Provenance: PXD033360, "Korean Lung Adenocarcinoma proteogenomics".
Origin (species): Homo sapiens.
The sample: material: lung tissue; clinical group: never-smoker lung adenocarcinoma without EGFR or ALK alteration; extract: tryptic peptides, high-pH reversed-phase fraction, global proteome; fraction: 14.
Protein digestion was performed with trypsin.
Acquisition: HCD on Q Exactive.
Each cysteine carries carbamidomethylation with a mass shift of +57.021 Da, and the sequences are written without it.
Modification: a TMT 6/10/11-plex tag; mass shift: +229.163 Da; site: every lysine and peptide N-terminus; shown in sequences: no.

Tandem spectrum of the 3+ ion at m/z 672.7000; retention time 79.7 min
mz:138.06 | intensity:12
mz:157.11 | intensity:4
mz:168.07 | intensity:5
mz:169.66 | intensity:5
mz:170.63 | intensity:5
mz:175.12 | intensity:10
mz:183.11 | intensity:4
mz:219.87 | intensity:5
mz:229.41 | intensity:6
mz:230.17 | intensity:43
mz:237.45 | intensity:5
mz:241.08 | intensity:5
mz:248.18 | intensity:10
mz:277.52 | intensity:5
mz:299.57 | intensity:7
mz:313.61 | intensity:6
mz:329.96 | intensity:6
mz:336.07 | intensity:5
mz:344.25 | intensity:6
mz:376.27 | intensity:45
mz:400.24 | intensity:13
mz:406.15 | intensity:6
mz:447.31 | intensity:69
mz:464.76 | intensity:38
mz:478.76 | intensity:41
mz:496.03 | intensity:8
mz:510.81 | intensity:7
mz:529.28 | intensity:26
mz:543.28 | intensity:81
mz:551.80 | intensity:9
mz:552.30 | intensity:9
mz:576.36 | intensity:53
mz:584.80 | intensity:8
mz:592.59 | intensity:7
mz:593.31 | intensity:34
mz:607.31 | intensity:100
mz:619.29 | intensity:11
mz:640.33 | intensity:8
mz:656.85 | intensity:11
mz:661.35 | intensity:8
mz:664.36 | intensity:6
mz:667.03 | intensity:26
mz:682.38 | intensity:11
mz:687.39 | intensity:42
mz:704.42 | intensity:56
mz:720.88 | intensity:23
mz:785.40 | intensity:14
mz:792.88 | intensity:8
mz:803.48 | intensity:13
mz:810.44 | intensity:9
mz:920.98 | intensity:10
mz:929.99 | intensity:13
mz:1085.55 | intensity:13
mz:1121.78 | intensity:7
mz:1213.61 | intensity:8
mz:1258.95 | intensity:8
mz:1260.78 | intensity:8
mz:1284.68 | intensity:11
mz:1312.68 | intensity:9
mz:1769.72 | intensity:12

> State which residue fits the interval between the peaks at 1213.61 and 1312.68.
Gap: 99.07 | Match: valine (V) | Residue mass: 99.07

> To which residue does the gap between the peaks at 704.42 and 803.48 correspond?
gap=99.06; residue=valine (V); residue mass=99.07

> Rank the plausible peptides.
{"RQQGQEEQVQEAK": "99%"}

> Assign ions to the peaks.
230.17  tag ion
376.27  y1
447.31  y2
478.76  b6 2+
543.28  b7 2+
576.36  y3
607.31  b8 2+
656.85  b9 2+
667.03  precursor-NH3 3+
682.38  b4-NH3
687.39  y4-NH3
704.42  y4
720.88  b10 2+
785.40  b11 2+
803.48  y5
810.44  b5-NH3
1085.55  b7
1213.61  b8
1284.68  a9
1312.68  b9

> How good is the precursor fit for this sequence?
Referenced to the computed m/z of 672.7007, the error is -1.0 ppm.

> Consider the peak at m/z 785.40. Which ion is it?
m/z 785.40 is labelled b11 2+, which refers to the first 11 residues (RQQGQEEQVQE), charge 2+.

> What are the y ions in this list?
y1, y2, y3, y4 and y5.